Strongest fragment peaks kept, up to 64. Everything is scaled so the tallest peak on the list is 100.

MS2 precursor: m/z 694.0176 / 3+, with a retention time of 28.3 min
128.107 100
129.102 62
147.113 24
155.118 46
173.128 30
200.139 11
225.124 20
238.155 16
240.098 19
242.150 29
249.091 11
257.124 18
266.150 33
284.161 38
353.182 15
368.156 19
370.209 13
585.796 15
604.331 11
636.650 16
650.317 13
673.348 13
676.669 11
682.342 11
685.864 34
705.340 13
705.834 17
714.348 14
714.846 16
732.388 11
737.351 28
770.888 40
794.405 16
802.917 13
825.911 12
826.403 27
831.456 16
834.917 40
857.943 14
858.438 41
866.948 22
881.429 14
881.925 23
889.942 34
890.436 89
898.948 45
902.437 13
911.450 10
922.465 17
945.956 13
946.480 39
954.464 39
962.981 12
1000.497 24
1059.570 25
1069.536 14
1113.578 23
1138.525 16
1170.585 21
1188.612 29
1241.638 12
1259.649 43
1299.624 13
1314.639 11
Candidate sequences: {"[Acetyl]-LQQQLQETGFKGEEM[Oxidation]KK": "60%"}
Neutral mass: 2079.031 Da
Marked peaks:
147.113	y(1)
737.351	y(6)
1069.536	y(9)
1170.585	y(10)
585.796	y(10)(2+)
1299.624	y(11)
650.317	y(11)(2+)
714.348	y(12)(2+)
770.888	y(13)(2+)
834.917	y(14)(2+)
898.948	y(15)(2+)
962.981	y(16)(2+)
284.161	b(2)
129.102	y(1)-H2O
673.348	y(6)-CH4SO
705.340	y(12)-H2O(2+)
705.834	y(12)-NH3(2+)
802.917	y(14)-CH4SO(2+)
825.911	y(14)-H2O(2+)
826.403	y(14)-NH3(2+)
866.948	y(15)-CH4SO(2+)
889.942	y(15)-H2O(2+)
890.436	y(15)-NH3(2+)
954.464	y(16)-NH3(2+)
266.150	b(2)-H2O
128.107	a(1)
242.150	internal QL
257.124	internal QQ
370.209	internal QQL
714.846	y(12)(2+) isotope

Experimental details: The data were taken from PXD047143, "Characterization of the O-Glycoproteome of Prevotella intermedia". Organism: Prevotella intermedia ATCC 25611 = DSM 20706. The sample: strain: ATCC 25611. The enzyme used for digestion was trypsin. The instrument in this experiment was Orbitrap Fusion Lumos.